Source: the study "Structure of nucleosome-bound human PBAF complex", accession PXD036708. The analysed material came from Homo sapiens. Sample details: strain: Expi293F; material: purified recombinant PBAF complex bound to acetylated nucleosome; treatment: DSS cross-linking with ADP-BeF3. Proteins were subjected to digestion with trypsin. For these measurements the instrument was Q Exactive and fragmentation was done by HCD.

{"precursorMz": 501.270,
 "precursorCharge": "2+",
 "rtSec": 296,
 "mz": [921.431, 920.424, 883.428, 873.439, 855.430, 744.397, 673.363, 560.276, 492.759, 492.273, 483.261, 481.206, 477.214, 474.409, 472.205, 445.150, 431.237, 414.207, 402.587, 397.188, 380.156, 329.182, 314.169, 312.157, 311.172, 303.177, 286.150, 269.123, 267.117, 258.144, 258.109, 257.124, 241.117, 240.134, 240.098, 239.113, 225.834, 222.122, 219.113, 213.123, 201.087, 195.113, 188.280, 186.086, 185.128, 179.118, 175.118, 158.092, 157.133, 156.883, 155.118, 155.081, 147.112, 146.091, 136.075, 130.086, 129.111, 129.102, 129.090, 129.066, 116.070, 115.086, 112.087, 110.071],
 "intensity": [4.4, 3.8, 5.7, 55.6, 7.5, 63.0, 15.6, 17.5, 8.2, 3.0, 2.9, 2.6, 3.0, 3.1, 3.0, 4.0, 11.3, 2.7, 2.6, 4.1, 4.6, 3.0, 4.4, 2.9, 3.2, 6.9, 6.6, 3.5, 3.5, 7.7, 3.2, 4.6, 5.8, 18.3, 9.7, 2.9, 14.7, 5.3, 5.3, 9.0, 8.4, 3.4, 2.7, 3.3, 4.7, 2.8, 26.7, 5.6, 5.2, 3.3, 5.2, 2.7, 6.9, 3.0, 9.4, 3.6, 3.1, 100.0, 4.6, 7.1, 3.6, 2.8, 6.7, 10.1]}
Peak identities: 112.087 imm R-NH3, 129.111 imm R, 157.133 AL-CO internal, 158.092 y1-NH3, 175.118 y1, 185.128 AL internal, 201.087 EA internal, 213.123 b4-NH3++, 240.098 EQ-H2O internal, 240.134 b2-H2O, 241.117 b2-NH3, 257.124 QQ internal, 258.109 EQ internal, 258.144 b2, 286.150 y2-NH3, 303.177 y2, 311.172 b3-H2O, 312.157 b3-NH3, 314.169 EAL internal, 329.182 b3, 414.207 y3-NH3, 431.237 y3, 492.759 prec-NH3++, 560.276 y4, 673.363 y5, 744.397 y6, 855.430 y7-H2O, 873.439 y7
Suggested sequence: KEALEQQR (99%)
PTMs: none
Theoretical neutral mass: 1000.5302 Da
Bonds covered: 7 of 7
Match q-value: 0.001
Protein: SWI/SNF complex subunit SMARCC1 (SMARCC1, Q92922)
Protein positions: 925-932
Neutral mass: 1000.525 Da
Peptide ends: one end was not made by the enzyme
Residues whose order the peaks leave open: none